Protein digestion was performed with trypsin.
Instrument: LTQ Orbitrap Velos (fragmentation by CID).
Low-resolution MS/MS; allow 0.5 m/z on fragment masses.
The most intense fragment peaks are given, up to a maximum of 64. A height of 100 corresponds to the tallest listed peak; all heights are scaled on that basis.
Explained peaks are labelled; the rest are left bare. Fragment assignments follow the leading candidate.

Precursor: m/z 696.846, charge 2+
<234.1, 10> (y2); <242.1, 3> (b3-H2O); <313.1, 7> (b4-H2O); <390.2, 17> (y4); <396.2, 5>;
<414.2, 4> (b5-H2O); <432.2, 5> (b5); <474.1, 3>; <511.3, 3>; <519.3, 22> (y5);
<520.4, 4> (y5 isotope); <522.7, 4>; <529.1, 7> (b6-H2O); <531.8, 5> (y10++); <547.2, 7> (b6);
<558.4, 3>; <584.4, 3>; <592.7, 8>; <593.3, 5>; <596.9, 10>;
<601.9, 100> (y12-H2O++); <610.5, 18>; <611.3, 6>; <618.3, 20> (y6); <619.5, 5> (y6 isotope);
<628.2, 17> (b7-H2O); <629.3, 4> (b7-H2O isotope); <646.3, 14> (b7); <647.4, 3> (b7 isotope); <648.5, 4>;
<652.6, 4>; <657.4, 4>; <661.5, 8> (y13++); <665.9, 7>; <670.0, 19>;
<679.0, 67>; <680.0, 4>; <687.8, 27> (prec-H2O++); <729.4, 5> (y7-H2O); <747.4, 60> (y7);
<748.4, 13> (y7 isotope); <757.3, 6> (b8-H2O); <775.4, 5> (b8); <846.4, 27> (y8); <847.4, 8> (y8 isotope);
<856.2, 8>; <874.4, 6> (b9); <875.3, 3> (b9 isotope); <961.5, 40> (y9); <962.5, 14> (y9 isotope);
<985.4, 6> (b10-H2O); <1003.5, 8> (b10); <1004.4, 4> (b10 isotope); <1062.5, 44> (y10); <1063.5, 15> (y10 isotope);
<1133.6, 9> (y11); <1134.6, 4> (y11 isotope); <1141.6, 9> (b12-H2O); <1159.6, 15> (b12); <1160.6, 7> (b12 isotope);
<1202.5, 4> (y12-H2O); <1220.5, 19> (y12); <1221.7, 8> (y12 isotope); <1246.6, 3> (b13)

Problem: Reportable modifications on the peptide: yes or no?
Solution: Nope.

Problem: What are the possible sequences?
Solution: {"ATSATDVEVEGVSK": 0.99}

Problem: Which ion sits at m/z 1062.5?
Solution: The peak at m/z 1062.5 is the ion y10, which here means the last 10 residues (TDVEVEGVSK), charge 1+.

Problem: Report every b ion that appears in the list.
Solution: b5, b6, b7, b8, b9, b10, b12 and b13.

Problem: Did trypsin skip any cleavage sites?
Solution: Count: 0.